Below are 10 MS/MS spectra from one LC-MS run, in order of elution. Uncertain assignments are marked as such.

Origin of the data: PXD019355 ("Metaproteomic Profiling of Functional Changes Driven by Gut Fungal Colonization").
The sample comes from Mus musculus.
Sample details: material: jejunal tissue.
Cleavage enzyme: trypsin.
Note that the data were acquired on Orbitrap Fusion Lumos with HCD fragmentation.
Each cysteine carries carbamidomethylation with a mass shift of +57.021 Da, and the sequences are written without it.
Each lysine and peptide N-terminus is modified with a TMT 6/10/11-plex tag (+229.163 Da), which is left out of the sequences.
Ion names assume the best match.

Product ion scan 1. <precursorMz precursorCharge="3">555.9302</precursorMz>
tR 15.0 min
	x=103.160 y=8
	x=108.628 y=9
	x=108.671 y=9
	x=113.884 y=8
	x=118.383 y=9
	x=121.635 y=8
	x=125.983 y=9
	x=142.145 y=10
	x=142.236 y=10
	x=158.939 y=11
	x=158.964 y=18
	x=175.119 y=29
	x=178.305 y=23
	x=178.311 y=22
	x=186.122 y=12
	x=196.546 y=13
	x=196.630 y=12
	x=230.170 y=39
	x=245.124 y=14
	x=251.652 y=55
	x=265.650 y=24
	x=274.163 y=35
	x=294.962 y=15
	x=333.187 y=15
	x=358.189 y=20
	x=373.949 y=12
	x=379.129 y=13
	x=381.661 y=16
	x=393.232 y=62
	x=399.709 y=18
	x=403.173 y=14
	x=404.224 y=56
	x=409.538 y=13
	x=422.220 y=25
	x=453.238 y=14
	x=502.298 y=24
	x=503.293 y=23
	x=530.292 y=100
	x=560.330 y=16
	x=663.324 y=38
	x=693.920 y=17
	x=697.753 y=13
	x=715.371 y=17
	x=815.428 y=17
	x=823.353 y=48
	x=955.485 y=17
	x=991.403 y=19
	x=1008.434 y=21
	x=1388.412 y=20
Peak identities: 175.119: y1 +R, 333.187: y3 +AS, 404.224: y4 +A, 503.293: y5 +V, 663.324: y6 +C, 823.353: y7 +C, 1008.434: y9 +GQ, 393.232: b1 +Y, 530.292: b2 +H, 265.650: b2 2+, 715.371: b4 +QG, 358.189: b4 2+, 422.220: b5 2+ +Q, 245.124: y2-NH3, 403.173: y7-H2O 2+, 991.403: y9-NH3, 502.298: a2, 230.170: intact tag
Call: YHQGQCCVAASR (0.99)
Monoisotopic mass: 1664.7714 Da
Precursor mass error: -1.6 ppm
Bonds covered: 10 of 11
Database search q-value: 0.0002

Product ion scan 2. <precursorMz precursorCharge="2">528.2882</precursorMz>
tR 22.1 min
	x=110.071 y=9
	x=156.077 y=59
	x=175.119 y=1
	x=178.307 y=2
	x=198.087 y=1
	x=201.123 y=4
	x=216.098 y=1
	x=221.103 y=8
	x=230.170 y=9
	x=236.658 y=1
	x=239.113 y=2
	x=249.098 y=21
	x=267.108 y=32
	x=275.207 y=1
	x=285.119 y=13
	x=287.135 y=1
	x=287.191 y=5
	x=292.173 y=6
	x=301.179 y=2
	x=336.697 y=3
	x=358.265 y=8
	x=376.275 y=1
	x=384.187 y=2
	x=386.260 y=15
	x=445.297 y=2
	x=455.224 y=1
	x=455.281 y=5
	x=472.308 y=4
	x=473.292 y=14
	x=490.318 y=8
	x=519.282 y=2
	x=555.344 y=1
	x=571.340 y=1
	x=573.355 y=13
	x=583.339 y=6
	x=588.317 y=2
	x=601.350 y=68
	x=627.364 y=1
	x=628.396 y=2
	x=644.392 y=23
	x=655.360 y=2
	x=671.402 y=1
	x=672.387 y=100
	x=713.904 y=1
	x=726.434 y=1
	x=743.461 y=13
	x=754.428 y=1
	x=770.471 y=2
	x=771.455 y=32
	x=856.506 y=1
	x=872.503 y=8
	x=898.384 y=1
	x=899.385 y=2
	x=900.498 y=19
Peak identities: 156.077: y1 +H, 285.119: y2 +E, 384.187: y3 +V, 455.224: y4 +A, 287.191: b1 +G, 386.260: b2 +V, 473.292: b3 +S, 601.350: b4 +Q, 672.387: b5 +A, 771.455: b6 +V, 900.498: b7 +E, 267.108: y2-H2O, 455.281: b3-H2O, 583.339: b4-H2O, 655.360: b5-NH3, 754.428: b6-NH3, 358.265: a2, 445.297: a3, 573.355: a4, 644.392: a5, 743.461: a6, 872.503: a7, 519.282: precursor-H2O 2+, 198.087: internal SQ-H2O, 216.098: internal SQ, 287.135: internal SQA, 110.071: imm. H, 230.170: intact tag
Call: GVSQAVEH (0.99)
Monoisotopic mass: 1054.5610 Da
Precursor mass error: +0.8 ppm
Bonds covered: 7 of 7
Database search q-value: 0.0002

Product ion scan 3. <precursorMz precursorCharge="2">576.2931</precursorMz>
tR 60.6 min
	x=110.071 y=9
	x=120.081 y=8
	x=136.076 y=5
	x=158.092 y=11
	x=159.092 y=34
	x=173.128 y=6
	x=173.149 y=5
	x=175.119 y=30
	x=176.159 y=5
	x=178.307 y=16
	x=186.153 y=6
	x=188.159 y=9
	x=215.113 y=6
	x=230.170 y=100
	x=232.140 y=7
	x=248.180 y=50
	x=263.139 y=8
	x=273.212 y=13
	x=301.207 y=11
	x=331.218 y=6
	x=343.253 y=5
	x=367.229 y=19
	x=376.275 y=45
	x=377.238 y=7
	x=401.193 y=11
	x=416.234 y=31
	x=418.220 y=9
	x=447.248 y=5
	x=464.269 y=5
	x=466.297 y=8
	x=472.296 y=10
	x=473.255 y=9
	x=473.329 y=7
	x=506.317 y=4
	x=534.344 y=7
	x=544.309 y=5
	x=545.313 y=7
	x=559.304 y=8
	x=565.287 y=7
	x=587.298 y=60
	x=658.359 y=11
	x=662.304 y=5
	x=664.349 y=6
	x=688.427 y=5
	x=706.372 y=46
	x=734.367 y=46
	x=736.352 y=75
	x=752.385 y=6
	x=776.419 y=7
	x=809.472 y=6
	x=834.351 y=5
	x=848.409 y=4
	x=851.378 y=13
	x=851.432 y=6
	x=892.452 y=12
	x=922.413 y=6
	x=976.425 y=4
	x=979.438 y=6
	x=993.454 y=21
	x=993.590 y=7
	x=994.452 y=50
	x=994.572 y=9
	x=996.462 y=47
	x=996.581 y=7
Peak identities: 175.119: y1 +R, 232.140: y2 +G, 418.220: y3 +W, 565.287: y4 +F, 736.352: y6 +GN, 851.378: y7 +D, 301.207: b1 +A, 416.234: b2 +D, 473.255: b3 +G, 587.298: b4 +N, 734.367: b5 +F, 158.092: y1-NH3, 215.113: y2-NH3, 401.193: y3-NH3, 662.304: y5-NH3, 834.351: y7-NH3, 273.212: a1, 559.304: a4, 706.372: a5, 120.081: imm. F, 159.092: imm. W, 230.170: intact tag
Call: ADGNFWGR (0.99)
Monoisotopic mass: 1150.5722 Da
Precursor mass error: -0.5 ppm
Bonds covered: 7 of 7
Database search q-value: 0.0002

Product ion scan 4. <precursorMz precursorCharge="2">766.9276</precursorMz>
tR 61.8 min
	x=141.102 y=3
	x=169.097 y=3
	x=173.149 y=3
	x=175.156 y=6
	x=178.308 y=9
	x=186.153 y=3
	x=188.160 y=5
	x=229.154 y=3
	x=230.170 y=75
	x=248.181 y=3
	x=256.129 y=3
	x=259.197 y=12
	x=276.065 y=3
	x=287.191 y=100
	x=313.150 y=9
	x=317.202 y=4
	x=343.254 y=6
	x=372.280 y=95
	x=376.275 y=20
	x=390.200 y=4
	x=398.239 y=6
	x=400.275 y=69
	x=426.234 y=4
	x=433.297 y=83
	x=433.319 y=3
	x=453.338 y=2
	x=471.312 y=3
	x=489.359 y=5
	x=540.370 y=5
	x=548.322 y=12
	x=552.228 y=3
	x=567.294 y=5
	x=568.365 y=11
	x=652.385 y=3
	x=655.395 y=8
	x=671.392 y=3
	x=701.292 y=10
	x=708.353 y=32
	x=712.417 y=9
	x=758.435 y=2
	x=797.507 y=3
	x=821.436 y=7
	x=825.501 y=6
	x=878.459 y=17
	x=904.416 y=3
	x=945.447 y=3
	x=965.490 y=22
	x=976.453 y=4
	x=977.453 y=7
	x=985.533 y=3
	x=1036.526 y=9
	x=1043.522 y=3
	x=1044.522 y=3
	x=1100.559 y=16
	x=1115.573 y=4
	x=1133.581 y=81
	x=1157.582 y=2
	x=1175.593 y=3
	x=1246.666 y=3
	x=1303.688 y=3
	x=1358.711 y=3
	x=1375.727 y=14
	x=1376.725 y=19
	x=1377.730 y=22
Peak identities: 376.275: y1 +K, 433.297: y2 +G, 548.322: y3 +D, 708.353: y4 +C, 821.436: y5 +I, 878.459: y6 +G, 965.490: y7 +S, 1036.526: y8 +A, 1133.581: y9 +P, 567.294: y9 2+, 1246.666: y10 +I, 287.191: b1 +G, 400.275: b2 +I, 568.365: b4 +PA, 655.395: b5 +S, 712.417: b6 +G, 825.501: b7 +I, 985.533: b8 +C, 1100.559: b9 +D, 1157.582: b10 +G, 1115.573: y9-H2O, 259.197: a1, 372.280: a2, 540.370: a4, 797.507: a7, 141.102: internal PA-CO, 169.097: internal PA, 256.129: internal PAS, 276.065: internal CD, 313.150: internal PASG, 426.234: internal PASGI, 230.170: intact tag
Call: GIPASGICDGK (0.99)
Monoisotopic mass: 1531.8434 Da
Precursor mass error: -1.8 ppm
Bonds covered: 10 of 10
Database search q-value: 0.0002

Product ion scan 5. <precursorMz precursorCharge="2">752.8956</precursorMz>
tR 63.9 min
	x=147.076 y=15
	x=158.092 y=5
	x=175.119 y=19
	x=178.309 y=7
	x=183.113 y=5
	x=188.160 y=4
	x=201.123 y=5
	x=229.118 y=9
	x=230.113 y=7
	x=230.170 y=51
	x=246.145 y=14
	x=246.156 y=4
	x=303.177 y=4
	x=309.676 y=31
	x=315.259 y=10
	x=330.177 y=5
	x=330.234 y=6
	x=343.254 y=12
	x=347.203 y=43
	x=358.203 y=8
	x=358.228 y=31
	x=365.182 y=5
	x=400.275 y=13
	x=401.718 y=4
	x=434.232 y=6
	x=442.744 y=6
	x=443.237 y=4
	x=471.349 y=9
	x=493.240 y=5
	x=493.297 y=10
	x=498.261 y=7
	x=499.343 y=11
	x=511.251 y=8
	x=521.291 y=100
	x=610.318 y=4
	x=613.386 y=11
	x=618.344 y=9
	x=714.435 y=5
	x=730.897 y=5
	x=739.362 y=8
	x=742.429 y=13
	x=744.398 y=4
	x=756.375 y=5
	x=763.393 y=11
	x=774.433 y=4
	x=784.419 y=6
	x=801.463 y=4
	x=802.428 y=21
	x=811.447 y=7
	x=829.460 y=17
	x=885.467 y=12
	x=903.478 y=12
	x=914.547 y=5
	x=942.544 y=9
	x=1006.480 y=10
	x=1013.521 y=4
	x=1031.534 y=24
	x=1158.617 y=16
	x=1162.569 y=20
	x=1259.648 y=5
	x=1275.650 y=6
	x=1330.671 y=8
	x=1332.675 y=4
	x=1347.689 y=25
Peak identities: 147.076: y1 +Q, 246.145: y2 +V, 358.228: b1 +Q, 521.291: b2 +Y, 618.344: b3 +P, 802.428: b5 +PS, 903.478: b6 +T, 1031.534: b7 +Q, 1259.648: b9 +VE, 229.118: y2-NH3, 784.419: b5-H2O, 885.467: b6-H2O, 1013.521: b7-H2O, 330.234: a1, 493.297: a2, 774.433: a5, 511.251: internal PPSTQ, 610.318: internal PPSTQV, 230.170: intact tag
Call: QYPPSTQVEVQ (0.99)
Monoisotopic mass: 1503.7772 Da
Precursor mass error: -0.4 ppm
Bonds covered: 8 of 10
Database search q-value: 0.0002

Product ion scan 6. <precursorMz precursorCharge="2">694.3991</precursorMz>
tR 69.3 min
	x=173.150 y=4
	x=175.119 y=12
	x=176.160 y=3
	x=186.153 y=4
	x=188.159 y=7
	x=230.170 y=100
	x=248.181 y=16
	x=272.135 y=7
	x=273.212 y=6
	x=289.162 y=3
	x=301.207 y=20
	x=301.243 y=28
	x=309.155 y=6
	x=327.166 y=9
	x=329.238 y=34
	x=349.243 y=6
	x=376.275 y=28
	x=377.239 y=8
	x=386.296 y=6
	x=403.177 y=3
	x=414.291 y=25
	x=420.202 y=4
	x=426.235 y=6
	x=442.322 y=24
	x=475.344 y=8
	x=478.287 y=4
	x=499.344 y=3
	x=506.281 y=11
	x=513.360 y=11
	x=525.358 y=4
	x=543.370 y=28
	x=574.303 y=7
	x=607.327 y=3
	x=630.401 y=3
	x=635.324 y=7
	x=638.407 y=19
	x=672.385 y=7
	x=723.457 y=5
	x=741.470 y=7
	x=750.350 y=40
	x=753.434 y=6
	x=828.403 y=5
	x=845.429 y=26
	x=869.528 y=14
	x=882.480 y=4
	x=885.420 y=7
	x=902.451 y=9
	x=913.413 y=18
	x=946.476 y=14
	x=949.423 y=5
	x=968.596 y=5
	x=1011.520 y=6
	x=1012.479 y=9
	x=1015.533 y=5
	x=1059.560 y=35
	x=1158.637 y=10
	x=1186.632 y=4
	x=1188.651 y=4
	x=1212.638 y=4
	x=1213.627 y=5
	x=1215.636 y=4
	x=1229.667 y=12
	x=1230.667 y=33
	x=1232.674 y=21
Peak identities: 175.119: y1 +R, 289.162: y2 +N, 420.202: y3 +M, 845.429: y7, 946.476: y8 +T, 1059.560: y9 +L, 329.238: b1 +V, 442.322: b2 +L, 543.370: b3 +T, 741.470: b5 +PT, 869.528: b6 +Q, 968.596: b7 +V, 272.135: y2-NH3, 403.177: y3-NH3, 828.403: y7-NH3, 525.358: b3-H2O, 723.457: b5-H2O, 301.243: a1, 309.155: internal PTQ-H2O, 327.166: internal PTQ, 426.235: internal PTQV, 230.170: intact tag
Call: VLTPTQVMNR (0.99)
Monoisotopic mass: 1386.7856 Da
Precursor mass error: -1.4 ppm
Bonds covered: 8 of 9
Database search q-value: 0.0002

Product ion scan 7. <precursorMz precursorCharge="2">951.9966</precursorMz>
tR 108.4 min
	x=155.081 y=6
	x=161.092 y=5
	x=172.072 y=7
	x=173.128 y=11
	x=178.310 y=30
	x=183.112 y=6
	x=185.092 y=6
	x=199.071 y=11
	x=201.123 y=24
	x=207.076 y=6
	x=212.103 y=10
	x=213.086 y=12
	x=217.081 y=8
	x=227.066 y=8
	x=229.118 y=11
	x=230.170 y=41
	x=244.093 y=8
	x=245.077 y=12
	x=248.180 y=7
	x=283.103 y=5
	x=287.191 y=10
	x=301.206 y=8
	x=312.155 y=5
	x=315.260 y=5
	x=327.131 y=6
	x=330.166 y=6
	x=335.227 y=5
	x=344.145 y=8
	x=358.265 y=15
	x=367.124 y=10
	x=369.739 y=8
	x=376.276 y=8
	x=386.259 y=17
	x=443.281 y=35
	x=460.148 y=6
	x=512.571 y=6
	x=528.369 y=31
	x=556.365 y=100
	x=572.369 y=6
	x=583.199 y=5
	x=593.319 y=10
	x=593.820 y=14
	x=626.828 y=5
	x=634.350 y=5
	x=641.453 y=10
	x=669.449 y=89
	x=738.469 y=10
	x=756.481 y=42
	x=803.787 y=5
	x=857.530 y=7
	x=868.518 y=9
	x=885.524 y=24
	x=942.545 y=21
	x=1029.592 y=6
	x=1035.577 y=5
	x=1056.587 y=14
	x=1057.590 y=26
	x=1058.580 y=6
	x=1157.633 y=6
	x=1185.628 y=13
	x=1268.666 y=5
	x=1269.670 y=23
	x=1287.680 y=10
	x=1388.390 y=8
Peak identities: 161.092: y2 +AA, 287.191: b1 +G, 386.259: b2 +V, 443.281: b3 +G, 556.365: b4 +I, 669.449: b5 +I, 756.481: b6 +S, 885.524: b7 +E, 942.545: b8 +G, 1056.587: b9 +N, 1185.628: b10 +E, 738.469: b6-H2O, 1268.666: b11-H2O, 358.265: a2, 528.369: a4, 641.453: a5, 857.530: a7, 1157.633: a10, 172.072: internal GN, 173.128: internal IS-CO, 183.112: internal IS-H2O, 199.071: internal SE-H2O, 201.123: internal IS, 217.081: internal SE, 227.066: internal ED-H2O, 229.118: internal VE, 244.093: internal NE, 245.077: internal ED, 312.155: internal ISE-H2O, 330.166: internal ISE, 344.145: internal VED, 230.170: intact tag
Call: GVGIISEGNETVEDIAA (0.99)
Monoisotopic mass: 1901.9785 Da
Precursor mass error: +0.1 ppm
Bonds covered: 11 of 16
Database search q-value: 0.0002

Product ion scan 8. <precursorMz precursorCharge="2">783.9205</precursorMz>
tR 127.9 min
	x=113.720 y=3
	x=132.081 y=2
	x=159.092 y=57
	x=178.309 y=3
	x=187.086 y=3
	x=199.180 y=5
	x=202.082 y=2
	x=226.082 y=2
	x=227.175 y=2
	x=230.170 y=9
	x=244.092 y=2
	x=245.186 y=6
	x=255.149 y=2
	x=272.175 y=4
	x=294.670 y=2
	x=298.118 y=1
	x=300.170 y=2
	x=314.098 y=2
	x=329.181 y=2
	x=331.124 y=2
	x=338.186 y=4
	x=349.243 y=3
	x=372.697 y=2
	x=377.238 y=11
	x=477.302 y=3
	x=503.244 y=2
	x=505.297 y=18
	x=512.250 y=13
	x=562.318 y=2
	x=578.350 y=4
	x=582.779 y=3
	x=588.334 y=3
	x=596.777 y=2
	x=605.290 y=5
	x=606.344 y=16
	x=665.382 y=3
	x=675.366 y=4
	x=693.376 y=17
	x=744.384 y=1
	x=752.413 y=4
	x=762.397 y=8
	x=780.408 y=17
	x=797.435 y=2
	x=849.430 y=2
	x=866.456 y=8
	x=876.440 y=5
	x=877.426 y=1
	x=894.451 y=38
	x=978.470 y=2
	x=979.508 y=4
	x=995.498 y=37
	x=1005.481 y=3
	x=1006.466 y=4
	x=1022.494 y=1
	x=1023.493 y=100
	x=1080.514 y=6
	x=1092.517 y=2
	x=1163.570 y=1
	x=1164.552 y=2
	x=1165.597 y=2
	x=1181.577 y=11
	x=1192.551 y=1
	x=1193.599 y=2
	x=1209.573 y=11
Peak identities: 245.186: y2 +LL, 377.238: b1 +F, 505.297: b2 +Q, 606.344: b3 +T, 693.376: b4 +S, 780.408: b5 +S, 894.451: b6 +N, 1023.493: b7 +E, 1209.573: b8 +W, 227.175: y2-H2O, 588.334: b3-H2O, 675.366: b4-H2O, 762.397: b5-H2O, 876.440: b6-H2O, 877.426: b6-NH3, 1005.481: b7-H2O, 1006.466: b7-NH3, 1192.551: b8-NH3, 349.243: a1, 477.302: a2, 578.350: a3, 665.382: a4, 752.413: a5, 866.456: a6, 995.498: a7, 1181.577: a8, 202.082: internal SN, 226.082: internal NE-H2O, 244.092: internal NE, 272.175: internal WI-CO, 300.170: internal WI, 331.124: internal SNE, 159.092: imm. W, 230.170: intact tag
Call: FQTSSNEWILL (0.99)
Monoisotopic mass: 1565.8292 Da
Precursor mass error: -1.8 ppm
Bonds covered: 9 of 10
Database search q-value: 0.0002

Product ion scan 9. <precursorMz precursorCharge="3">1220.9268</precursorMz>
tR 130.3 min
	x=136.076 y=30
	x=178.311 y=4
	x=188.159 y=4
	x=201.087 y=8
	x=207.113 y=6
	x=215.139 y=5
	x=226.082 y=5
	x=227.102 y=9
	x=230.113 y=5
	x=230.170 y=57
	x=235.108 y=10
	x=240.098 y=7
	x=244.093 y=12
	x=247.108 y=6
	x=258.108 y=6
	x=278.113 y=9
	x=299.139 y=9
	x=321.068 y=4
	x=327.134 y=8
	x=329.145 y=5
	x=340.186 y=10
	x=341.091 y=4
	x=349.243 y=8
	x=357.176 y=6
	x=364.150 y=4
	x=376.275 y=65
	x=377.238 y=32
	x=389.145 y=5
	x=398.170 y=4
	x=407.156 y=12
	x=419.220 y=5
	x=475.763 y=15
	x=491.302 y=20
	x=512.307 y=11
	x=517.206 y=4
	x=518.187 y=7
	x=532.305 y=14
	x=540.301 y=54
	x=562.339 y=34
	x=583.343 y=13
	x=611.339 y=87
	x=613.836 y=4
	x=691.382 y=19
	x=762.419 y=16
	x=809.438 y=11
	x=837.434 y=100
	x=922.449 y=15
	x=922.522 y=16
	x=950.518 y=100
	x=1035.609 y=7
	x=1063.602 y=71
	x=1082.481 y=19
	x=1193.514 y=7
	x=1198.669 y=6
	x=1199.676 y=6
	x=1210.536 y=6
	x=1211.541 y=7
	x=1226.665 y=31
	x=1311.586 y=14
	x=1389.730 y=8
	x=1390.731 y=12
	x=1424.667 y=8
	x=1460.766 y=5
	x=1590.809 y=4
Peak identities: 376.275: y1 +K, 491.302: y2 +D, 562.339: y3 +A, 691.382: y4 +E, 762.419: y5 +A, 922.449: y6 +C, 1082.481: y7 +C, 1210.536: y8 +Q, 1311.586: y9 +T, 1424.667: y10 +L, 377.238: b1 +F, 540.301: b2 +Y, 611.339: b3 +A, 837.434: b5 +PE, 950.518: b6 +L, 1063.602: b7 +L, 1226.665: b8 +Y, 1389.730: b9 +Y, 1460.766: b10 +A, 1193.514: y8-NH3, 349.243: a1, 512.307: a2, 583.343: a3, 809.438: a5, 922.522: a6, 1035.609: a7, 1198.669: a8, 201.087: internal AE, 207.113: internal YA-CO, 215.139: internal LT, 226.082: internal NE-H2O, 227.102: internal PE, 230.113: internal TQ, 235.108: internal YA, 240.098: internal EQ-H2O, 244.093: internal NE, 258.108: internal EQ, 278.113: internal YN, 299.139: internal YY-CO, 321.068: internal CC, 327.134: internal YY, 329.145: internal AEQ, 340.186: internal PEL, 357.176: internal NEI, 364.150: internal YAE, 389.145: internal YNE-H2O, 398.170: internal YYA, 407.156: internal YNE, 136.076: imm. Y, 230.170: intact tag, 1199.676: a8 isotope, 1211.541: y8 isotope, 1390.731: b9 isotope
Call: FYAPELLYYAEQYNEILTQCCAEADK (0.99)
Monoisotopic mass: 3659.7570 Da
Precursor mass error: +0.4 ppm
Bonds covered: 19 of 25
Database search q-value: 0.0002

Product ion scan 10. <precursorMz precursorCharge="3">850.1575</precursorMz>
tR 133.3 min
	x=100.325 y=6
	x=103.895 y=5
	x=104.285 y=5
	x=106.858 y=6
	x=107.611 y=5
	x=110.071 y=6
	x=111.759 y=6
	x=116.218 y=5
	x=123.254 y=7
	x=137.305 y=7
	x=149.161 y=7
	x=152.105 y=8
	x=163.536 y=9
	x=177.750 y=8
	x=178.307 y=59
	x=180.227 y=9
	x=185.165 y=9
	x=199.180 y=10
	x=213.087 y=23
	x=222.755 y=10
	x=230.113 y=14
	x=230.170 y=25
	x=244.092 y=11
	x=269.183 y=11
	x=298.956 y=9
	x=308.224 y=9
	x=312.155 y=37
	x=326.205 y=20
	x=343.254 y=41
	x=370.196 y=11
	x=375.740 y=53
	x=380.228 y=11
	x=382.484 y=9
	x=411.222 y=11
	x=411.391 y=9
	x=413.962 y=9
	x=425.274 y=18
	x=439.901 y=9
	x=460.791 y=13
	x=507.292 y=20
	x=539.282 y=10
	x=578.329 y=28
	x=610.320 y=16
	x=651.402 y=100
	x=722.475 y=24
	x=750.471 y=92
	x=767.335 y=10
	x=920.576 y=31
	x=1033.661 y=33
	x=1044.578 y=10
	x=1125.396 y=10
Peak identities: 343.254: b1 +L, 651.402: b4 +PPN, 750.471: b5 +V, 920.576: b7 +VA, 1033.661: b8 +I, 722.475: a5, 230.113: internal ATG, 244.092: internal GAD, 312.155: internal PDV, 411.222: internal PDVV, 507.292: internal PPNVV, 539.282: internal PDVVQ, 578.329: internal PPNVVA, 610.320: internal PDVVQA, 230.170: intact tag
Call: LPPNVVAIPDVVQAATGADILVF (0.60)